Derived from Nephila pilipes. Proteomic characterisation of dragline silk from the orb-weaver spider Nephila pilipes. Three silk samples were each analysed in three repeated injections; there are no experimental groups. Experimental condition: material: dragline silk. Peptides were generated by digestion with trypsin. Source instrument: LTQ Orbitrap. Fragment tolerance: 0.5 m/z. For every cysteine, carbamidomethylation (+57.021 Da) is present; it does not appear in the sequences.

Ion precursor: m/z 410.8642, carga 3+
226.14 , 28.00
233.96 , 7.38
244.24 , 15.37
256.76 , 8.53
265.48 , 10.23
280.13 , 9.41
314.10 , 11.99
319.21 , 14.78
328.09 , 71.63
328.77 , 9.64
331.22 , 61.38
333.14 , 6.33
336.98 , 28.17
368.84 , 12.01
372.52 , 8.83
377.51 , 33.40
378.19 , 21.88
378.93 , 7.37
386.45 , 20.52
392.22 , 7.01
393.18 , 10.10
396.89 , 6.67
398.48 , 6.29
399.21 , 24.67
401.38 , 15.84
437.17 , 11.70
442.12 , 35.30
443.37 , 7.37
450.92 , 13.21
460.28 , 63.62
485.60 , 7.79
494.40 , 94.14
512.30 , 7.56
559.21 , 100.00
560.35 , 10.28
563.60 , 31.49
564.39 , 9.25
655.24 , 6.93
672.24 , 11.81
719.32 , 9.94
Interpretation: DKNGPCVEPSK, 99%
Monoisotopic mass: 1229.5710 Da
Mass error: -0.2 ppm
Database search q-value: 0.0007
Protein match: Papilin (X975_21234, A0A8X6QDY1)
Protein positions: 70-80
Organism: Nephila pilipes
Precursor neutral mass: 1229.571 Da
Assignments: {"y3": 331.22, "y4": 460.28, "y5": 559.21, "y5(2+)": 280.13, "y6": 719.32, "y8(2+)": 437.17, "y9(2+)": 494.40, "b2": 244.24, "b5": 512.30, "b5(2+)": 256.76, "b6": 672.24, "b6(2+)": 336.98, "b7(2+)": 386.45, "b8(2+)": 450.92, "b2-H2O": 226.14, "b6-NH3": 655.24, "y5 isotope": 560.35}